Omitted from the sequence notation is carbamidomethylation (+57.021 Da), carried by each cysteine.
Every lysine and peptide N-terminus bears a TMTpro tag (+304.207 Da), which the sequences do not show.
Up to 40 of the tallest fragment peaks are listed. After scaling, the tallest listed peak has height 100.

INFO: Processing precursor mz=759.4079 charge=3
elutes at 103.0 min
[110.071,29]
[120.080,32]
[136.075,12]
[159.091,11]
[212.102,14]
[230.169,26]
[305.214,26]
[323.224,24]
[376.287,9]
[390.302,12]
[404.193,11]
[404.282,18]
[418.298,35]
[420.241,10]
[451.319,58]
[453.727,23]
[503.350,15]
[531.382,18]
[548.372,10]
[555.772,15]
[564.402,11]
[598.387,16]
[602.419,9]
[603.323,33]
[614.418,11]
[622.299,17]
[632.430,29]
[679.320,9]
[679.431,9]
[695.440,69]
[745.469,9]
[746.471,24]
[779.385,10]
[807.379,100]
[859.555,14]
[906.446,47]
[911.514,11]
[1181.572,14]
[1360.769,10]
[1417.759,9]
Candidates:
1. DSDGQVFGALASEPFK: secure
Elemental formula: C90[13C]14H160N20[15N]4O32
Monoisotopic mass: 2275.1982 Da
Error: +1.6 ppm
Cleavages seen: 10 of 15
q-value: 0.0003
Species: Mus musculus
Neutral mass: 2275.202 Da
Order taken from the database: S2-D3, F7-A9, L10-A11, S12-E13
Fragment ions: 807.379 b5 | 695.440 y3 | 451.319 y1 | 906.446 b6 | 120.080 immonium F | 305.214 intact tag | 622.299 b3 | 598.387 y2 | 1181.572 b9 | 911.514 y5 | 779.385 a5 | 420.241 b1 | 679.320 b4
Probable second peptide in the scan: VVVSGLPPSGSWQDLK, charge 3, m/z 759.78; its peaks: 503.350 b2 | 564.402 y2 | 602.419 b3 | 679.431 y3 | 746.471 b5 | 859.555 b6

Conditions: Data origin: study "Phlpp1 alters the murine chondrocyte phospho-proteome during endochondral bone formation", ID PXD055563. The sample analysed here came from Mus musculus. Experimental condition: material: chondrocytes; extract: total protein (unenriched); fraction: 02. Proteins were digested with trypsin. The mass spectrometer was Orbitrap Fusion Lumos.